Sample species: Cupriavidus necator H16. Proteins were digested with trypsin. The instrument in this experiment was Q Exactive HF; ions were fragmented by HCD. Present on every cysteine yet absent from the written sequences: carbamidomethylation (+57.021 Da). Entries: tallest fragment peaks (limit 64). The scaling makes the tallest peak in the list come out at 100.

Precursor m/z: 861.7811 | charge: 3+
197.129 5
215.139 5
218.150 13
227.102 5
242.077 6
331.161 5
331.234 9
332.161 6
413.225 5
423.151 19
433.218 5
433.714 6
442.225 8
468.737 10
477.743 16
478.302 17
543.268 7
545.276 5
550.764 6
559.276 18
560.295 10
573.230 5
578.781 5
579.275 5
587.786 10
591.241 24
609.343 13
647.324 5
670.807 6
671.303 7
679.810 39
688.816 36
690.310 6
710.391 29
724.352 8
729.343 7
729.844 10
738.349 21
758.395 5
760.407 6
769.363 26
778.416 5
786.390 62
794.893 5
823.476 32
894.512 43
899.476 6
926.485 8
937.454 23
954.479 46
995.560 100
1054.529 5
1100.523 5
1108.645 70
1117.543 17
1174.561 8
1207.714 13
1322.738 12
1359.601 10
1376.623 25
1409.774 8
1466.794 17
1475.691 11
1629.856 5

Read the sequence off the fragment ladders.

The 3+ precursor at m/z 861.7811 corresponds to a neutral mass of 2582.321 Da.

In the y series, reading runs from the C-terminus and begins at water plus a proton (19.018):
y2 218.150: +199.132 = a gap consistent with A + K
y3 331.234: +113.084 = L/I
y4 478.302: +147.068 = F
y5 609.343: +131.041 = M
y6 710.391: +101.048 = T
y7 823.476: +113.085 = L/I
y8 894.512: +71.036 = A
y9 995.560: +101.048 = T
y10 1108.645: +113.085 = L/I
y11 1207.714: +99.069 = V
y12 1322.738: +115.024 = D
y13 1409.774: +87.036 = S
y14 1466.794: +57.020 = G
y15 1629.856: +163.062 = Y
Last y -> MH+ (whole peptide): 953.47 = a gap, left open

The b ions, taken from the N-terminus, build up from a proton (1.007):
b(n) 413.225: +412.218 = a gap, left open
b(n) 560.295: +147.070 = F
b(n) 786.390: +226.095 = a gap consistent with E + P
b(n) 954.479: +168.089 = a gap consistent with A + P
b(n) 1117.543: +163.064 = Y
b(n) 1174.561: +57.018 = G
b(n) 1376.623: +202.062 = a gap consistent with A + M, or D + S
b(n) 1475.691: +99.068 = V

The steps fix <412.218>F<226.095><168.089>YGSDVLTALTMFL<199.132>, where a mass stands for residues that they leave open. Any L could be I.

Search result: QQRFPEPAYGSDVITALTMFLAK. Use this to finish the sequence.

412.218: QQR, 412.218 by calculation
226.095: PE, 226.095 by calculation
168.089: PA, 168.090 by calculation
199.132: AK, 199.132 by calculation
Peptide mass: 2582.320 Da (calculated).

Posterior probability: 0.99
Explained peaks:
ion	m/z
y2	218.150
y3	331.234
y4	478.302
y5	609.343
y6	710.391
y7	823.476
y8	894.512
y9	995.560
y10	1108.645
y11	1207.714
y12	1322.738
y13	1409.774
y14	1466.794
y15	1629.856
y17++	899.476
b3	413.225
b4	560.295
b6	786.390
b7++	442.225
b8	954.479
b8++	477.743
b9	1117.543
b9++	559.276
b10	1174.561
b10++	587.786
b12	1376.623
b12++	688.816
b13	1475.691
b13++	738.349
b14++	794.893
b4-NH3	543.268
b6-NH3	769.363
b7-H2O++	433.218
b7-NH3++	433.714
b8-NH3	937.454
b8-H2O++	468.737
b9-NH3	1100.523
b9-NH3++	550.764
b10-H2O++	578.781
b10-NH3++	579.275
b12-NH3	1359.601
b12-H2O++	679.810
b13-H2O++	729.343
a6	758.395
a8	926.485
internal IT-H2O	197.129
internal IT	215.139
internal PE	227.102
internal PAY	332.161
internal YGSD	423.151
internal PAYGSD	591.241
b13-H2O++ iso1	729.844